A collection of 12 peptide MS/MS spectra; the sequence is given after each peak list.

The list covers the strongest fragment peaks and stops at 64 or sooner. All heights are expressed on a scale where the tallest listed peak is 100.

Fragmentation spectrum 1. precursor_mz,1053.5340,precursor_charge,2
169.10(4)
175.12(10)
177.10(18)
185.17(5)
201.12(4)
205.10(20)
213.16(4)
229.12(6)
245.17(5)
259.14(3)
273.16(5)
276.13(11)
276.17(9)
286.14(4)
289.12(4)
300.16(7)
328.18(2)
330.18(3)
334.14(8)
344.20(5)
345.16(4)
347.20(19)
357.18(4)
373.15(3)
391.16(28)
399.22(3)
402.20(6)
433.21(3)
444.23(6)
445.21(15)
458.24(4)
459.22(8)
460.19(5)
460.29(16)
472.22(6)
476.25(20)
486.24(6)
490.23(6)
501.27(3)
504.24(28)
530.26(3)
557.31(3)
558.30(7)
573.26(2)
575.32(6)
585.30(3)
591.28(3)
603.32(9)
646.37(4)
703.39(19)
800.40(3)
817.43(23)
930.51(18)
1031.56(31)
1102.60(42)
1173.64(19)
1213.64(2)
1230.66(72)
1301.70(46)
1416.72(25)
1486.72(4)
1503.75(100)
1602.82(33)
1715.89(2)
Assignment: GFADLVSDAGAATLNGWLATR
Probability correct: 0.99
Alternative assignments: none
Precursor error: -0.3 ppm
Cleavages seen: 19 of 20
Source protein: Elongation factor 1-beta (BJF96_g4821, A0A2J8CWZ0)
Protein positions: 2-22
Organism: Verticillium dahliae
Peak identities:
y1	175.12
a2	177.10
internal LV-CO	185.17
internal DL-CO	201.12
b2	205.10
internal LV	213.16
internal DL	229.12
b3	276.13
y2	276.17
internal ADL	300.16
internal DLV	328.18
internal FAD	334.14
y3	347.20
b4-H2O	373.15
b4	391.16
internal ADLV	399.22
y4	460.29
a5	476.25
b5-H2O	486.24
b5	504.24
a6	575.32
b6-H2O	585.30
b6	603.32
y5	646.37
y6	703.39
y7-NH3	800.40
y7	817.43
y8	930.51
y9	1031.56
y10	1102.60
y11	1173.64
y12	1230.66
y13	1301.70
y14	1416.72
y15-NH3	1486.72
y15	1503.75
y16	1602.82

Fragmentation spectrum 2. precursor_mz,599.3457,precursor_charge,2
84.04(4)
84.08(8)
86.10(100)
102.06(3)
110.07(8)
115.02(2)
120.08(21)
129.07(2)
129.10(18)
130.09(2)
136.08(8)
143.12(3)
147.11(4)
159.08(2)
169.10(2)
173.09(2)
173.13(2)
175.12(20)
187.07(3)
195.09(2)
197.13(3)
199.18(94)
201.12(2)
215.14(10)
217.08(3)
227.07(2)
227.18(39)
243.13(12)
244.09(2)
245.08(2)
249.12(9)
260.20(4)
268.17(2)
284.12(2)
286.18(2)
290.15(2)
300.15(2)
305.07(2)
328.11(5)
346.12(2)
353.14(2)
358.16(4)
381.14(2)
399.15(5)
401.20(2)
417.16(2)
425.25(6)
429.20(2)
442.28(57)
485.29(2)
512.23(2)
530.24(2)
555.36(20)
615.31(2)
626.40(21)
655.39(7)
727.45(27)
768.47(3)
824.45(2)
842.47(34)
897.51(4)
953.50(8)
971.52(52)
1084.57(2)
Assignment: LLEDTALPAVR
Probability correct: 0.99
Alternative assignments: none
Precursor error: +0.3 ppm
Cleavages seen: 7 of 10
Source protein: Vacuolar ATP synthase subunit E (BJF96_g3762, A0A2J8EQU3)
Protein positions: 205-215
Organism: Verticillium dahliae
Peak identities:
imm. E-H2O	84.04
imm. L/I	86.10
imm. E	102.06
internal PA	169.10
internal TA	173.09
y1	175.12
a2	199.18
internal LE-CO	215.14
internal DT	217.08
internal ED-H2O	227.07
b2	227.18
internal LE	243.13
internal ED	245.08
internal PAV	268.17
internal TAL	286.18
internal EDT-H2O	328.11
internal EDT	346.12
internal LED	358.16
internal DTAL	401.20
internal EDTA	417.16
y4-NH3	425.25
y4	442.28
y5	555.36
y6	626.40
y7	727.45
y8	842.47
y9-H2O	953.50
y9	971.52

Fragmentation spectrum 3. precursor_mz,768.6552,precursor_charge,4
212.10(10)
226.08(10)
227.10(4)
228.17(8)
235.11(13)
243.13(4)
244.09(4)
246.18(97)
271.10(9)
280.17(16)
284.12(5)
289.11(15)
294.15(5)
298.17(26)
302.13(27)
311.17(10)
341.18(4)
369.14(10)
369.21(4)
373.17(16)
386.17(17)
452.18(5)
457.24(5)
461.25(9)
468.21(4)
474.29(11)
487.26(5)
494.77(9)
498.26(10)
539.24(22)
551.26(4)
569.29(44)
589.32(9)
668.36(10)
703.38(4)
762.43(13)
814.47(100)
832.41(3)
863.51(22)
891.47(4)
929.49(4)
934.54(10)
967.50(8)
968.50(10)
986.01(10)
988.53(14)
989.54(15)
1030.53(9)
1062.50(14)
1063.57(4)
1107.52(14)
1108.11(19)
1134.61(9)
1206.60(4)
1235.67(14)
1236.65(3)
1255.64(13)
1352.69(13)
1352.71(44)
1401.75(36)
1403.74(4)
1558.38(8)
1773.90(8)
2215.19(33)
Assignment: SSNPVTAEAPAVQRPTLPPQTDPKDLDVK
Probability correct: 0.90
Alternative assignments: none
Precursor error: -0.6 ppm
Cleavages seen: 11 of 28
Source protein: Eukaryotic translation initiation factor 2 subunit gamma (BJF96_g4736, A0A2J8CYL5)
Protein positions: 39-67
Organism: Verticillium dahliae
Peak identities:
internal NP	212.10
y2-H2O	228.17
y2	246.18
b3-H2O	271.10
internal PVT-H2O	280.17
internal TAE-H2O	284.12
b3	289.11
internal PVT	298.17
internal TAE	302.13
internal NPV	311.17
internal DPK	341.18
b4-NH3	369.14
internal PVTA	369.21
internal TAEA	373.17
b4	386.17
b5-NH3	468.21
y4	474.29
internal PVTAE	498.26
internal PPQTD	539.24
internal PKDLD	569.29
y5	589.32
internal PKDLDV	668.36
y7	814.47
y8	929.49
y9	1030.53
b12-NH3	1107.52
y20++	1108.11
y21-H2O++	1134.61
y11	1255.64
y12	1352.71
y20	2215.19

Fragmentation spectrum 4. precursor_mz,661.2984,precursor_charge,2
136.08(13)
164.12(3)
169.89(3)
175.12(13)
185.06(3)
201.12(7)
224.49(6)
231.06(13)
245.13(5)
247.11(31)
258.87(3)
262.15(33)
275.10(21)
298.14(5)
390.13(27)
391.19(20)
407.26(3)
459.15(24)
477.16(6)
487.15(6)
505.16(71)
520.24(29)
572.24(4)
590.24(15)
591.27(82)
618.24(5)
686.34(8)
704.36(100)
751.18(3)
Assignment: (-17.03)-QYDDILAEESR
Probability correct: 0.99
Alternative assignments: none
Precursor error: -0.9 ppm
Cleavages seen: 9 of 10
Peak identities:
imm. Y	136.08
y1	175.12
internal DD	231.06
y2-NH3	245.13
a2	247.11
y2	262.15
b2	275.10
b3	390.13
y3	391.19
a4	477.16
b4-H2O	487.15
b4	505.16
y4	520.24
a5	590.24
y5	591.27
b5	618.24
y6	704.36

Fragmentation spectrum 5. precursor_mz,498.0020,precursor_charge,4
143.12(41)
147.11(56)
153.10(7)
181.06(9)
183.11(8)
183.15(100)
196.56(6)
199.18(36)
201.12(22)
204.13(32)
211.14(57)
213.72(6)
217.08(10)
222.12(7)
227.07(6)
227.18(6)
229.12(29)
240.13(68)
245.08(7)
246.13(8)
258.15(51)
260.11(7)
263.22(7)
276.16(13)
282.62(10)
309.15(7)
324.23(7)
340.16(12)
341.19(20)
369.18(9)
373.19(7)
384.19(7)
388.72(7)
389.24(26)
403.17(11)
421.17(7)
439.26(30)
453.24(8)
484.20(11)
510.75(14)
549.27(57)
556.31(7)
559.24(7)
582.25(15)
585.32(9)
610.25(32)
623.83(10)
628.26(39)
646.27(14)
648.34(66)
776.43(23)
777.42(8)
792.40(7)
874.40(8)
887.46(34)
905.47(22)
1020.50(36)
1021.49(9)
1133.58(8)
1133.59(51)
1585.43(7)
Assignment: EKEDGSPLLDEKVC(+57.02)LEK
Probability correct: 0.99
Alternative assignments: none
Precursor error: +0.8 ppm
Cleavages seen: 13 of 16
Source protein: HPt domain-containing protein (BJF96_g307, A0A2J8F8H0)
Protein positions: 114-130
Organism: Verticillium dahliae
Peak identities:
y1	147.11
internal PL-CO	183.15
internal LD-CO	201.12
internal PL	211.14
internal ED-CO	217.08
internal ED-H2O	227.07
internal LD	229.12
b2-H2O	240.13
internal ED	245.08
b2	258.15
internal VC(+57.02)	260.11
y2	276.16
internal PLL	324.23
b3-H2O	369.18
y6++	388.72
y3	389.24
internal C(+57.02)LE	403.17
internal PLLD	439.26
y7++	453.24
b4-H2O	484.20
y8++	510.75
y4	549.27
b5	559.24
y10++	623.83
b6-H2O	628.26
b6	646.27
y5	648.34
y6	776.43
y7-H2O	887.46
y7	905.47
y8	1020.50
y9	1133.59

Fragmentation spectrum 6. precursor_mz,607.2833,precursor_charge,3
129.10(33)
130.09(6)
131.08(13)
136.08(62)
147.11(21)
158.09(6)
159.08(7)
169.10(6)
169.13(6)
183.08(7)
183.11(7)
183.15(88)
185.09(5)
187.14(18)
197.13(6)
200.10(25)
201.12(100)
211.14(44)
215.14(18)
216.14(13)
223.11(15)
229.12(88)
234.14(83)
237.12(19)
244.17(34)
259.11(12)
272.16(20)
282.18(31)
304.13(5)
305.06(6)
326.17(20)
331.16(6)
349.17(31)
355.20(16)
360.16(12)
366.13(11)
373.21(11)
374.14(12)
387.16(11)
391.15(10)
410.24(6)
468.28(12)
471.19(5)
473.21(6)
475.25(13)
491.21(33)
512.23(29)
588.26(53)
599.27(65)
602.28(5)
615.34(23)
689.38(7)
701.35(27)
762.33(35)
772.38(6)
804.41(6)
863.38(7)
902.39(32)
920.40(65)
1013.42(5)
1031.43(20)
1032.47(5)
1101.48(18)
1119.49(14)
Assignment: VEFDPIAQGTYSYDSK
Probability correct: 0.99
Alternative assignments: none
Precursor error: -1.7 ppm
Cleavages seen: 13 of 15
Peak identities:
y1-H2O	129.10
y1-NH3	130.09
internal GT-CO	131.08
imm. Y	136.08
y1	147.11
internal GT	159.08
internal PI-CO	183.15
internal AQ	200.10
a2	201.12
internal PI	211.14
y2-H2O	216.14
b2	229.12
y2	234.14
internal PIA	282.18
internal DPI	326.17
y3-H2O	331.16
y3	349.17
internal FDP	360.16
internal SYD	366.13
internal PIAQ	410.24
b4-H2O	473.21
b4	491.21
y4	512.23
b5	588.26
y5	599.27
b6	701.35
y6	762.33
b7	772.38
y7	863.38
y8-H2O	902.39
y8	920.40
y9-NH3	1031.43
y10-H2O	1101.48
y10	1119.49

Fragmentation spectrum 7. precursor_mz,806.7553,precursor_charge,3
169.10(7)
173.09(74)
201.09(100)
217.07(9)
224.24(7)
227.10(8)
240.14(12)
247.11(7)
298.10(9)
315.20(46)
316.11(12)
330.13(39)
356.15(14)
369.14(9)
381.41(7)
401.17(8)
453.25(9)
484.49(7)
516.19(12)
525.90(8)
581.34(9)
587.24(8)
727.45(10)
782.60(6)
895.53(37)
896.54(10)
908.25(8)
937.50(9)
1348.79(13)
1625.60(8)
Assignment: AEEADAPEEKPKEVPAAAAAKPAK
Probability correct: 0.90
Alternative assignments: none
Precursor error: +0.1 ppm
Cleavages seen: 9 of 23
Source protein: thioredoxin-dependent peroxiredoxin (BJF96_g2631, A0A2J8CB00)
Protein positions: 98-121
Organism: Verticillium dahliae
Peak identities:
internal AP	169.10
a2	173.09
b2	201.09
internal PE	227.10
internal PAA	240.14
internal EAD-H2O	298.10
y3	315.20
internal EAD	316.11
b3	330.13
internal PEE	356.15
b4	401.17
internal PAAAAA	453.25
b5	516.19
b6	587.24
y8	727.45
y10	895.53
y14	1348.79

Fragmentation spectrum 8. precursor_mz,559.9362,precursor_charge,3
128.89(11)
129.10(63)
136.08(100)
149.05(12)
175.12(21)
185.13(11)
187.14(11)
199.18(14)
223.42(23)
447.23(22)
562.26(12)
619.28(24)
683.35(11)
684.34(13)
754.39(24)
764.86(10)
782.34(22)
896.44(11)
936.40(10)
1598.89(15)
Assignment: TRDAPAAAAAYGDSAGGR
Probability correct: 0.90
Alternative assignments: none
Precursor error: +0.1 ppm
Cleavages seen: 7 of 17
Source protein: RRM domain-containing protein (BJF96_g9588, A0A2J8E242)
Protein positions: 313-330
Organism: Verticillium dahliae
Peak identities:
imm. Y	136.08
y1	175.12
y5	447.23
y6	562.26
y7	619.28
b7	683.35
b8	754.39
y8	782.34

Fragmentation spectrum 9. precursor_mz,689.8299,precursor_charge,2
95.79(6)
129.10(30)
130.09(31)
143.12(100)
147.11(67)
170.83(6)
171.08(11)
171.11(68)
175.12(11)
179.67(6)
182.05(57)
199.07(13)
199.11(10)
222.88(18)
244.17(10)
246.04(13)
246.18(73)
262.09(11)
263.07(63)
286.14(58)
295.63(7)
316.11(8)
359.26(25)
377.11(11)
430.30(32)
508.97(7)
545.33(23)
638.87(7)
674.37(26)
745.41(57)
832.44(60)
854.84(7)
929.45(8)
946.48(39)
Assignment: GLDM(+15.99)NSAEDAIVK
Probability correct: 0.99
Alternative assignments: none
Precursor error: +0.5 ppm
Cleavages seen: 11 of 12
Source protein: Thiamine thiazole synthase (thi4, U6EAH4)
Protein positions: 250-262
Organism: Verticillium dahliae
Peak identities:
y1-H2O	129.10
y1-NH3	130.09
a2	143.12
y1	147.11
b2	171.11
y2	246.18
internal M(+15.99)N	262.09
internal DM(+15.99)	263.07
b3	286.14
internal AED	316.11
y3	359.26
internal DM(+15.99)N	377.11
y4	430.30
y5	545.33
y6	674.37
y7	745.41
y8	832.44
y9	946.48

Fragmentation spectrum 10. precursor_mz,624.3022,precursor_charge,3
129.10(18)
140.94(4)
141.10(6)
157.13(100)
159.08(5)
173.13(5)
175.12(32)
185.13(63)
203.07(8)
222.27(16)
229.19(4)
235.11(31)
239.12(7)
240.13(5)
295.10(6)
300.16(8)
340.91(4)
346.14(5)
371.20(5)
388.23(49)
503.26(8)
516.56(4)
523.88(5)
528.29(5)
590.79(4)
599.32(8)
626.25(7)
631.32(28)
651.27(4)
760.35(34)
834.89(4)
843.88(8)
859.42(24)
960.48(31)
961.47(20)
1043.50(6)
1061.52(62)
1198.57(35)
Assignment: LADSGTQHTTVEQDNVR
Probability correct: 0.99
Alternative assignments: none
Precursor error: +1.6 ppm
Cleavages seen: 11 of 16
Source protein: Coatomer subunit delta (BJF96_g4551, A0A2J8EXR8)
Protein positions: 39-55
Organism: Verticillium dahliae
Peak identities:
a2	157.13
internal GT	159.08
y1	175.12
b2	185.13
internal DS	203.07
internal HT	239.12
b3	300.16
y3-NH3	371.20
y3	388.23
y4	503.26
y10-H2O++	590.79
y5	631.32
y6	760.35
y15-H2O++	834.89
y15++	843.88
y7	859.42
y8	960.48
y9-H2O	1043.50
y9	1061.52
y10	1198.57

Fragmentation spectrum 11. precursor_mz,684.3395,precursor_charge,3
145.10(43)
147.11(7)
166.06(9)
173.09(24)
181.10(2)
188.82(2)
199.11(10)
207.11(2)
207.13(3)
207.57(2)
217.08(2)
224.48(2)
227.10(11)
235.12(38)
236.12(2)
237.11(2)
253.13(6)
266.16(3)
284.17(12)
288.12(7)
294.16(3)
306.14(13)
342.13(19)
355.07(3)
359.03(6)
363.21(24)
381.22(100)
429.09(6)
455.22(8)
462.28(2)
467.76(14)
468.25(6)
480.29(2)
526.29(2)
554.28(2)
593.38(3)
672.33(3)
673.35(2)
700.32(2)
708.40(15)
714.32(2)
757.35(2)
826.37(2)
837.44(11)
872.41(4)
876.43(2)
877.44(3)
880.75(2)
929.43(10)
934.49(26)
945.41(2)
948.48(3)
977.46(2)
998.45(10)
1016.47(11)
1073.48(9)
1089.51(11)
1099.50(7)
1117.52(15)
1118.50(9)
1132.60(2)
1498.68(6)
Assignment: TADEVRAEGSTPEDLVPHK
Probability correct: 0.99
Alternative assignments: none
Precursor error: -0.0 ppm
Cleavages seen: 14 of 18
Peak identities:
a2	145.10
y1	147.11
b2	173.09
internal TP-H2O	181.10
internal TP	199.11
internal PH-CO	207.13
internal PE	227.10
internal PH	235.12
internal PH iso1	236.12
y2-H2O	266.16
y2	284.17
b3	288.12
internal PED	342.13
y3-H2O	363.21
y3	381.22
internal PEDL	455.22
y4-H2O	462.28
y8++	467.76
y4	480.29
internal PEDLV	554.28
y5	593.38
b6	672.33
y6	708.40
y7	837.44
b8	872.41
b9	929.43
y8	934.49
b10-H2O	998.45
b10	1016.47
a11	1089.51
b11-H2O	1099.50
b11	1117.52

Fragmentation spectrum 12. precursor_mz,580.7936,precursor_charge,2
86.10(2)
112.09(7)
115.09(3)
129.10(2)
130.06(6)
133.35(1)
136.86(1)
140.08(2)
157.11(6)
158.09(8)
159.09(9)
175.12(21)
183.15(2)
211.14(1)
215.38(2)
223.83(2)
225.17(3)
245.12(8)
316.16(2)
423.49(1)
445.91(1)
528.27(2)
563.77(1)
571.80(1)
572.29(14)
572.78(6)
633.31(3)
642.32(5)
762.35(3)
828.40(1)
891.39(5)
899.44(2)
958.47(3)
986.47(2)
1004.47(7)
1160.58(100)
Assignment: RLEENWASR
Probability correct: 0.99
Alternative assignments: none
Precursor error: -0.7 ppm
Cleavages seen: 8 of 8
Peak identities:
imm. L/I	86.10
imm. R-NH3	112.09
y1-H2O	157.11
y1-NH3	158.09
imm. W	159.09
y1	175.12
y2-NH3	245.12
y3-NH3	316.16
b4	528.27
parent-H2O++	571.80
parent-NH3++	572.29
y5	633.31
b5	642.32
y6	762.35
b6	828.40
y7	891.39
b7	899.44
a8	958.47
b8	986.47
y8	1004.47
parent	1160.58

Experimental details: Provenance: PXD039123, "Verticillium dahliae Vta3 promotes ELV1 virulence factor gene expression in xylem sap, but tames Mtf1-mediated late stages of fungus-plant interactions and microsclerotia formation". Organism: Verticillium dahliae JR2. The study examines how the transcription factor Vta3 of the tomato wilt fungus Verticillium dahliae controls virulence genes and the regulator Mtf1. For proteomics, GFP-Trap pull-downs from the wild type, a free-GFP strain and a Vta3-GFP strain tested whether Mtf1 co-purifies with Vta3. The digesting enzyme was trypsin. Instrument for these spectra: Q Exactive HF. These are deconvoluted peaks, so an ion of higher charge, the precursor included, can appear at its 1+ m/z.